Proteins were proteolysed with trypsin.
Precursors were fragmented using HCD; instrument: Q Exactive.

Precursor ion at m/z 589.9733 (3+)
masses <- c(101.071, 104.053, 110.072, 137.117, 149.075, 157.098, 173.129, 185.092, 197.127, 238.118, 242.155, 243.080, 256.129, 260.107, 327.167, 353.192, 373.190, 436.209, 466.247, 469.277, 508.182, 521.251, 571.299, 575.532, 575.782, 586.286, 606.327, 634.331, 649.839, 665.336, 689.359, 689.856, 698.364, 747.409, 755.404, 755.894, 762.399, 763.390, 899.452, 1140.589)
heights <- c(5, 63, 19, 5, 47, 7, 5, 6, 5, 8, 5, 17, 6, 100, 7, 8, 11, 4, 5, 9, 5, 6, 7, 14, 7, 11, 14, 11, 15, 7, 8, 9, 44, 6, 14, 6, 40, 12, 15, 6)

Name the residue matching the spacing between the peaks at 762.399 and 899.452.
Gap 137.053: histidine (H), residue mass 137.059.

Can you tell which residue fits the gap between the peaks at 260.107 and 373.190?
The two peaks differ by 113.083; this matches leucine or isoleucine (L/I), residue mass 113.084.

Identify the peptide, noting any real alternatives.
MQLPSAAGLHPTGHQSK[Label:13C(6)15N(2)]
Confidence: very high, 99%

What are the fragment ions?
  260.11 b2
  104.05 imm M
  698.36 y14++
  762.40 y7
  110.07 imm H
  243.08 b2-NH3
  899.45 y8
  649.84 y13++
  606.33 y12++
  373.19 b3
  689.86 y14-NH3++
  353.19 y3-NH3
  238.12 internal PSA-H2O
  689.36 y14-H2O++
  665.34 y6
  157.10 internal PS-CO
  327.17 internal PSAA
  256.13 internal PSA
  185.09 internal PS
  1140.59 y11
  101.07 imm Q
  242.16 y2
  137.12 y1-H2O

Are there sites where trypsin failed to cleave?
None present.

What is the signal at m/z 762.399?
The ion at m/z 762.399 is y7, corresponding to the last 7 residues (PTGHQSK), charge 1+.